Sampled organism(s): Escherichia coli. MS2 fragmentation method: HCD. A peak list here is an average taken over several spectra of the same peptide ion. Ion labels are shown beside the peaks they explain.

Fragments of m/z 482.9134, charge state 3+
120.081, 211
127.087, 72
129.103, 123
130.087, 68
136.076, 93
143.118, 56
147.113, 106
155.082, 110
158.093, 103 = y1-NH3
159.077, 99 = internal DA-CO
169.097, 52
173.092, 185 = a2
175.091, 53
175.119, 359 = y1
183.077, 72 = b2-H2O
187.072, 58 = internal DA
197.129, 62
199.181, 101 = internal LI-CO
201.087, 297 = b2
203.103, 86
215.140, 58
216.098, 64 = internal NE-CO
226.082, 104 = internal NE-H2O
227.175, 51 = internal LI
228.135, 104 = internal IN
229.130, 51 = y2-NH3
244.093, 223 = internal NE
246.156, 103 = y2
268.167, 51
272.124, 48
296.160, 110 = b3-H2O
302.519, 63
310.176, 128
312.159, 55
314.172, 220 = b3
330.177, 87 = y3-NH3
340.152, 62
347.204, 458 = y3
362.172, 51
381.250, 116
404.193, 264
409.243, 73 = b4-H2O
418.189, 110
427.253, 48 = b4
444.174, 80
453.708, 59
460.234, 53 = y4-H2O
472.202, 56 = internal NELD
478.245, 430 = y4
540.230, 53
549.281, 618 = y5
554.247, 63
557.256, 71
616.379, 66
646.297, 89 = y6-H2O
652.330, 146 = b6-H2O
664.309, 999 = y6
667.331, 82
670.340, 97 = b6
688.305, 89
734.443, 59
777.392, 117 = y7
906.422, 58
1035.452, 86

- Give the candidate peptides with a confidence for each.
  EALINELDAMTAR
Probability: 0.99

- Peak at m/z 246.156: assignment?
  Assignment for m/z 246.156: y2, i.e. the last 2 residues (AR), charge 1+.

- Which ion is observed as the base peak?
  Peak m/z 664.309 -> y6: the last 6 residues (DAMTAR), charge 1+.